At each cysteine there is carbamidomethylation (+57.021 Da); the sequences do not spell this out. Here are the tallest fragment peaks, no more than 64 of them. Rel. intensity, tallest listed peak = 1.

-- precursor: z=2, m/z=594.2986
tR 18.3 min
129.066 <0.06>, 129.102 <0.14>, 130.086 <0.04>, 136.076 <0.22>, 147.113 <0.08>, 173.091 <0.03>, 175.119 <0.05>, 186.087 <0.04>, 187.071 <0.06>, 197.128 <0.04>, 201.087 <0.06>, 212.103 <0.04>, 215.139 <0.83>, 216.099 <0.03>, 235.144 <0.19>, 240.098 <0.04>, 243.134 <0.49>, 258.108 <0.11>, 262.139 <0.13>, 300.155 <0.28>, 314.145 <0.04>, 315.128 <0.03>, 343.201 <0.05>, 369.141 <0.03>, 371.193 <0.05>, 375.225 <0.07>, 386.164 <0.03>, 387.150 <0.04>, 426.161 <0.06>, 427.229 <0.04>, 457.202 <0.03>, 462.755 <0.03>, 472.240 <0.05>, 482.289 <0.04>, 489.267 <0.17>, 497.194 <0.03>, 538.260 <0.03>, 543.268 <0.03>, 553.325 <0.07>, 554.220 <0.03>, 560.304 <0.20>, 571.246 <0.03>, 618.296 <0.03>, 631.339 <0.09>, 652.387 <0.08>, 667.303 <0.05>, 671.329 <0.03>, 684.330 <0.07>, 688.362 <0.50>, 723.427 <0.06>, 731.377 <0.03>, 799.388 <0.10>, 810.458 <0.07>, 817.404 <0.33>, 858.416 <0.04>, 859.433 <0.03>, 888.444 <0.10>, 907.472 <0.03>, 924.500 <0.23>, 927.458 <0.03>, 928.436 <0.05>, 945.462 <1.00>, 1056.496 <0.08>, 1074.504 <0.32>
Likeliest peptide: IEGAEGAANIDK - 0.99
Modifications: none | Calculated monoisotopic mass: 1186.5830 Da | Mass error: -0.3 ppm | Bonds covered: 11 of 11 | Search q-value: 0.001 | Neutral mass: 1186.583 Da | Stretches of unproven order: none
Assigned peaks: 147.113 is y1, 262.139 is y2, 375.225 is y3, 489.267 is y4, 560.304 is y5, 631.339 is y6, 688.362 is y7, 817.404 is y8, 888.444 is y9, 945.462 is y10, 1074.504 is y11, 243.134 is b2, 300.155 is b3, 371.193 is b4, 129.102 is y1-H2O, 130.086 is y1-NH3, 472.240 is y4-NH3, 671.329 is y7-NH3, 799.388 is y8-H2O, 927.458 is y10-H2O, 928.436 is y10-NH3, 1056.496 is y11-H2O, 215.139 is a2, 129.066 is int GA, 173.091 is int AE-CO, 186.087 is int AN, 187.071 is int EG, 201.087 is int AE, 240.098 is int EGA-H2O, 258.108 is int EGA, 314.145 is int GAAN, 315.128 is int GAEG, 387.150 is int EGAE

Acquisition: Proteins were digested with trypsin. Acquisition: HCD on Q Exactive HF.